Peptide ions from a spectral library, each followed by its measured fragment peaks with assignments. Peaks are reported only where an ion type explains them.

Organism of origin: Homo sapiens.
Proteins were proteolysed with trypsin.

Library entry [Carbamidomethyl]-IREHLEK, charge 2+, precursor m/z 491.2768
1) pic 276.155 / 216 y2
2) pic 297.161 / 197 b4++
3) pic 353.702 / 84 b5++
4) pic 389.238 / 79 y3
5) pic 418.225 / 273 b6++
6) pic 428.265 / 84 a3
7) pic 456.260 / 80 b3
8) pic 509.236 / 62 internal EHLE
9) pic 526.295 / 67 y4
10) pic 565.320 / 363 a4
11) pic 593.317 / 1000 b4
12) pic 655.336 / 104 y5
13) pic 706.399 / 442 b5
14) pic 794.412 / 64 y6-NH3
15) pic 811.437 / 78 y6
16) pic 835.445 / 360 b6
Est. probability: 85%